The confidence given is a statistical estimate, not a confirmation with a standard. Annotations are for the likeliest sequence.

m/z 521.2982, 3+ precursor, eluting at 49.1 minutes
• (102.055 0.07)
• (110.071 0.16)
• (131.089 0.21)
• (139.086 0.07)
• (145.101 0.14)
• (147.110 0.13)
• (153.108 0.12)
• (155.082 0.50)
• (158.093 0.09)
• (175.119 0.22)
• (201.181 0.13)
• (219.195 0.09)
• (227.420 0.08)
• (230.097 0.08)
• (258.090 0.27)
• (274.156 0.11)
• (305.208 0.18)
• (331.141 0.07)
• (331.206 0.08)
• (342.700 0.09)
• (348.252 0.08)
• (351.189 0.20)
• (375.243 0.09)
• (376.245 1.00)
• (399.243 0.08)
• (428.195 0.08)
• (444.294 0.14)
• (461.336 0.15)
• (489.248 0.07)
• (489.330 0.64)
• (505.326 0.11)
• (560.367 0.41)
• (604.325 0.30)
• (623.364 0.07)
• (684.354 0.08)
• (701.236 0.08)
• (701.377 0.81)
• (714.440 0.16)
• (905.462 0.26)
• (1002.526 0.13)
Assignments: 175.119 -> y1 +R; 331.206 -> y3 +GV; 444.294 -> y4 +L; 604.325 -> y5 +C[+57.0215]; 701.377 -> y6 +P; 351.189 -> y6²⁺; 905.462 -> y8 +GF; 1002.526 -> y9 +P; 376.245 -> b1 +[+304.2054]-A; 489.330 -> b2 +L; 560.367 -> b3 +A; 714.440 -> b5 +PG; 158.093 -> y1-NH3; 684.354 -> y6-NH3; 348.252 -> a1; 461.336 -> a2; 155.082 -> int(PG); 230.097 -> int(PC[+57.0215]-CO); 258.090 -> int(PC[+57.0215]); 331.141 -> int(C[+57.0215]LG); 428.195 -> int(PC[+57.0215]LG)
Proposed peptide: [+304.2054]-ALAPGFPC[+57.0215]LGVR (prob. 0.99)
Formula: C64[13C]7H116N19[15N]O17S | Theoretical neutral mass: 1560.8753 Da | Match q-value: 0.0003 | Residues the ladder does not order: G10-V11

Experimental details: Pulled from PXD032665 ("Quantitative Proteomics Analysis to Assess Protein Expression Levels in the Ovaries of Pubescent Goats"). organism=Capra hircus. Digestion protease: trypsin. The instrument was Q Exactive HF.